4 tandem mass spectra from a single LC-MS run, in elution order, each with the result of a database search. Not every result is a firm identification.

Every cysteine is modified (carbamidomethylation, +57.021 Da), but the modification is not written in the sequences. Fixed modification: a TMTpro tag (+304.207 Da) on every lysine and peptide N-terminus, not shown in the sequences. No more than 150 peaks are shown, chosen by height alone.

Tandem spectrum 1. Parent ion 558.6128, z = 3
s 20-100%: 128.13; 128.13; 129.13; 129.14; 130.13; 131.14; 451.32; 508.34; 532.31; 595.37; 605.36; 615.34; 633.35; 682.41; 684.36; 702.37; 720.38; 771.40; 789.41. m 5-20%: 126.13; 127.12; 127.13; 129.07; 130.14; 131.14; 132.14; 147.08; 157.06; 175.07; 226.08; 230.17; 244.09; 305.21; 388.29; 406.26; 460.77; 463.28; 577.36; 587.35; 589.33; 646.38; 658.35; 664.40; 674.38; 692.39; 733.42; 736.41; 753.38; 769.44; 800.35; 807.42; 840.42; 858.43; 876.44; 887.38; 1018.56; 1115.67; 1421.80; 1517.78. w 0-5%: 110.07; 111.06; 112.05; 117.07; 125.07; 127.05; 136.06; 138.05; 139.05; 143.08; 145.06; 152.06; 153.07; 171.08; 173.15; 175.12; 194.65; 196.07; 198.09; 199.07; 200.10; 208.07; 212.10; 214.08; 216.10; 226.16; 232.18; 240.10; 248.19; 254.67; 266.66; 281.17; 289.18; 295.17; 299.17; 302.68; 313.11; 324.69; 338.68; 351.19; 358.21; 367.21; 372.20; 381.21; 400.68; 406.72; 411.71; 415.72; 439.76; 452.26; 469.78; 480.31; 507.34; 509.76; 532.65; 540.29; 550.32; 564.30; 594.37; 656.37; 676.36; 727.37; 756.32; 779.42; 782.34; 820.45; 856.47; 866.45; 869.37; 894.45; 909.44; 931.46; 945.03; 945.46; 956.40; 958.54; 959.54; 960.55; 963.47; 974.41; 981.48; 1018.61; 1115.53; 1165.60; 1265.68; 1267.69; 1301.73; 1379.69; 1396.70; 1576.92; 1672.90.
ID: TGS[Phospho]TSSSSSGK
Assignment confidence: 95%
Elemental formula: C52[13C]14H115N14[15N]4O29P
Residues the ladder does not order: S3-S5
Peaks accounted for:
508.34 → y2+
595.37 → y3+
633.35 → b4-H3PO4+
451.32 → y1+
720.38 → b5-H3PO4+
129.13 → reporter ion
682.41 → y4+
128.13 → reporter ion
128.13 → reporter ion
130.13 → reporter ion
129.14 → reporter ion
532.31 → b3-H3PO4+
131.14 → reporter ion
157.06 → int SS-H2O
132.14 → reporter ion
127.12 → reporter ion
126.13 → reporter ion
130.14 → reporter ion
131.14 → reporter ion
127.13 → reporter ion
406.26 → b1+
463.28 → b2+
807.42 → b6-H3PO4+
305.21 → cleaved tag
147.08 → int SS-CO
769.44 → y5+
175.07 → int SS
800.35 → b5-H2O+
664.40 → y4-H2O+
887.38 → b6-H2O+
577.36 → y3-H2O+
894.45 → b7-H3PO4+
856.47 → y6+
145.06 → int SG
289.18 → y3-H2O++
254.67 → y2++
226.16 → y1++
974.41 → b7-H2O+
117.07 → int SG-CO
127.05 → int SG-H2O
981.48 → b8-H3PO4+

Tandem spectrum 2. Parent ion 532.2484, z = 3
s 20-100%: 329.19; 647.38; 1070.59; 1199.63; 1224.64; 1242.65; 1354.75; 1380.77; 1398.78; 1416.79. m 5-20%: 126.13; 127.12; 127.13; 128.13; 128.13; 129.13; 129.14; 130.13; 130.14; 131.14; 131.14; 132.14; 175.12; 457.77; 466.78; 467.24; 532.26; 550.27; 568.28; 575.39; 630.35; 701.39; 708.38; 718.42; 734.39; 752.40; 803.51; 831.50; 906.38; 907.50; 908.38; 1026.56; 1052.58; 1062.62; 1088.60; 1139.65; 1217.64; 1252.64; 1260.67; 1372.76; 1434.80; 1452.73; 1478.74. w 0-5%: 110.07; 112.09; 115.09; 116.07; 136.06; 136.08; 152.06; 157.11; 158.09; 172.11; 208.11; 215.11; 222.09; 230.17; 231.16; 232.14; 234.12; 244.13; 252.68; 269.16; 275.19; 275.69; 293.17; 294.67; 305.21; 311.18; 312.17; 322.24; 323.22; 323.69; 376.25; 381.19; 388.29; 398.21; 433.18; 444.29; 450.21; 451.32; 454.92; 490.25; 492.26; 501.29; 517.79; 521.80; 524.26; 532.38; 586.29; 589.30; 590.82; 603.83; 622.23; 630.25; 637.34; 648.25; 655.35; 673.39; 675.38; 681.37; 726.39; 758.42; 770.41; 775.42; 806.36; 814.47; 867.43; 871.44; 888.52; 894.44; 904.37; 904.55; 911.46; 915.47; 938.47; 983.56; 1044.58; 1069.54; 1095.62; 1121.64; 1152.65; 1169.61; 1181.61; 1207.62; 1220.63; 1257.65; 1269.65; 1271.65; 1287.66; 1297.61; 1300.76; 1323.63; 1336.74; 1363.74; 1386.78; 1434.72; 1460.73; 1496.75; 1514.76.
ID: RADALTS[Phospho]S[Phospho]PGR
Assignment confidence: 60%
Could also be: RADALT[Phospho]SS[Phospho]PGR (confidence 40%)
Peaks accounted for (best match):
647.38 → b3+
329.19 → y3+
126.13 → reporter ion
175.12 → y1+
131.14 → reporter ion
128.13 → reporter ion
130.14 → reporter ion
129.13 → reporter ion
128.13 → reporter ion
131.14 → reporter ion
129.14 → reporter ion
130.13 → reporter ion
831.50 → b5+
701.39 → b4-NH3+
127.13 → reporter ion
718.42 → b4+
127.12 → reporter ion
132.14 → reporter ion
803.51 → a5+
630.35 → b3-NH3+
466.78 → b6++
550.27 → b7++
457.77 → b6-H2O++
312.17 → y3-NH3+
501.29 → b7-H3PO4++
398.21 → y4-H3PO4+
158.09 → y1-NH3+
231.16 → b1++
311.18 → y3-H2O+
112.09 → R-NH3 immonium
814.47 → b5-NH3+
305.21 → cleaved tag
232.14 → y2+
157.11 → y1-H2O+
215.11 → y2-NH3+

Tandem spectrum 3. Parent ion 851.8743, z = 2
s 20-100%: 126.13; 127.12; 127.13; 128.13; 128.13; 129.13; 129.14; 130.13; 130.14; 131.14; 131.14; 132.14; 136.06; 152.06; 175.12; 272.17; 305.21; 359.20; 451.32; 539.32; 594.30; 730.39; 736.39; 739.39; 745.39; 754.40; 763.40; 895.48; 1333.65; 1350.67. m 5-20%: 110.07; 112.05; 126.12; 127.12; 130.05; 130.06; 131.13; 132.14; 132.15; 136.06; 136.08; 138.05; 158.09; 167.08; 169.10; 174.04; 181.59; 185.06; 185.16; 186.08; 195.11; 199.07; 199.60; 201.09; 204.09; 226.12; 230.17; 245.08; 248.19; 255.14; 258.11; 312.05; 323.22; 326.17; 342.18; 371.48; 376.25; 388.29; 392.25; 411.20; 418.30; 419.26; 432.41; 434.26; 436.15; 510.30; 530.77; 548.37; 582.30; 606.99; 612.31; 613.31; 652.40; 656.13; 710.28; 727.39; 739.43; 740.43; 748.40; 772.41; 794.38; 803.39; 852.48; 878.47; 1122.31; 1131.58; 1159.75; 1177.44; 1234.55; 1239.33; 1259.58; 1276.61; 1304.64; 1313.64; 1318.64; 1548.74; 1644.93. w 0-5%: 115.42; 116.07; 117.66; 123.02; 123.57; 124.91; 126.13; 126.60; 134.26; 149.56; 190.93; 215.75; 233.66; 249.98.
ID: SFISSS[Phospho]PSS[Phospho]PSR
Assignment confidence: 75%
Could also be: SFISS[Phospho]SPSS[Phospho]PSR (confidence 20%); SFISSS[Phospho]PS[Phospho]SPSR (confidence 5%)
Peaks accounted for (best match):
130.13 → reporter ion
129.14 → reporter ion
129.13 → reporter ion
130.14 → reporter ion
128.13 → reporter ion
131.14 → reporter ion
131.14 → reporter ion
128.13 → reporter ion
126.13 → reporter ion
127.12 → reporter ion
132.14 → reporter ion
127.13 → reporter ion
359.20 → y3+
175.12 → y1+
305.21 → cleaved tag
895.48 → b6-H3PO4+
539.32 → b2+
612.31 → y6-H3PO4+
392.25 → b1+
652.40 → b3+
739.43 → b4+
710.28 → y6+
342.18 → y3-NH3+
158.09 → y1-NH3+
132.15 → reporter ion
131.13 → reporter ion
126.12 → reporter ion
127.12 → reporter ion
132.14 → reporter ion
126.13 → reporter ion

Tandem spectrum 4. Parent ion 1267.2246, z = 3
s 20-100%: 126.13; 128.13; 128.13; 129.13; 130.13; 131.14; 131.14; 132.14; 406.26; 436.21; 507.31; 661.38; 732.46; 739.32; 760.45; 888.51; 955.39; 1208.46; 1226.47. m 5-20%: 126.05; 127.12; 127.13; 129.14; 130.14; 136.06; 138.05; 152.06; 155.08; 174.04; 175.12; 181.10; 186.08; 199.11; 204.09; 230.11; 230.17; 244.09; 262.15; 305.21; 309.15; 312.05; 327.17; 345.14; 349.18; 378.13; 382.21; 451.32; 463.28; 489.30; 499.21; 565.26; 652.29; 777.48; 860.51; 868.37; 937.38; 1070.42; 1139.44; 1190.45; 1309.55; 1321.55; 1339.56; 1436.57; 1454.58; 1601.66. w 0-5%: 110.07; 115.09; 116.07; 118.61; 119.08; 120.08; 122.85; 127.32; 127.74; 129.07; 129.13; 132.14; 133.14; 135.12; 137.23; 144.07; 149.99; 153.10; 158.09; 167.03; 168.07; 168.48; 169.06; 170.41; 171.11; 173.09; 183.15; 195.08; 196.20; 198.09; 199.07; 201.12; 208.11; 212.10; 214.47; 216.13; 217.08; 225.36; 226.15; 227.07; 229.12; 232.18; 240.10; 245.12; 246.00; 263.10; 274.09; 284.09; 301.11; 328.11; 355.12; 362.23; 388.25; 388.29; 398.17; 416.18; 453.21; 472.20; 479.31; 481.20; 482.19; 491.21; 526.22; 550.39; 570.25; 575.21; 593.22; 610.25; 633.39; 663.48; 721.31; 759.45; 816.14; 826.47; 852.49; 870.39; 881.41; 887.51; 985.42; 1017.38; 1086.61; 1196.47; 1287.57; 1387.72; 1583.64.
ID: TTPGVQPTQGDAATQDLDFDLSS[Phospho]DSESSESSSR
Assignment confidence: 85%
Could also be: TTPGVQPTQGDAATQDLDFDLS[Phospho]SDSESSESSSR (confidence 10%)
Elemental formula: C145[13C]7H241N40[15N]2O69P
Residues the ladder does not order: P3-G4, P7-T8, Q9-S23
Peaks accounted for (best match):
888.51 → b6+
507.31 → b2+
760.45 → b5+
661.38 → b4+
955.39 → y9+
732.46 → a5+
406.26 → b1+
739.32 → y7+
128.13 → reporter ion
436.21 → y4+
1226.47 → y12-H3PO4+
132.14 → reporter ion
129.13 → reporter ion
131.14 → reporter ion
131.14 → reporter ion
130.13 → reporter ion
126.13 → reporter ion
128.13 → reporter ion
1339.56 → y13-H3PO4+
130.14 → reporter ion
127.12 → reporter ion
129.14 → reporter ion
175.12 → y1+
499.21 → int PTQGD
127.13 → reporter ion
489.30 → b2-H2O+
1070.42 → y10+
262.15 → y2+
244.09 → int QD
349.18 → y3+
860.51 → a6+
1139.44 → y11-H3PO4+
327.17 → int QPT
382.21 → int PGVQ
345.14 → int TQD
565.26 → y5+
652.29 → y6+
1454.58 → y14-H3PO4+
1601.66 → y15-H3PO4+
230.11 → int TQ
305.21 → cleaved tag
309.15 → int QPT-H2O
868.37 → y8+
378.13 → int DFD
199.11 → int TP
937.38 → y9-H2O+
155.08 → int PG
181.10 → int TP-H2O
479.31 → a2+
301.11 → int QGD
263.10 → int DF
171.11 → int TP-CO
212.10 → int TQ-H2O
570.25 → int PTQGDA
201.12 → int LS
158.09 → y1-NH3+
229.12 → int DL
633.39 → a4+
217.08 → int SE
245.12 → y2-NH3+
721.31 → y7-H2O+
472.20 → int QDLD
416.18 → int ATQD
1086.61 → b8+
491.21 → int DLDF
173.09 → int AT
199.07 → int SE-H2O
133.14 → reporter ion
120.08 → F immonium
129.13 → reporter ion
132.14 → reporter ion

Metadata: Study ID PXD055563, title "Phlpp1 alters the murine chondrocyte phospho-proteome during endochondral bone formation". The sample was obtained from Mus musculus. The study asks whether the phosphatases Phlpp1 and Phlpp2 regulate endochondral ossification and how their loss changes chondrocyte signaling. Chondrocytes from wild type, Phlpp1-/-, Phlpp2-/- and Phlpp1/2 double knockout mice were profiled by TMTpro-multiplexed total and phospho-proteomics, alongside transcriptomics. Recorded for this sample: material: chondrocytes; extract: phosphopeptide enriched (Fe-NTA); fraction: 07. The protease here was trypsin. For these measurements the instrument was Orbitrap Fusion Lumos.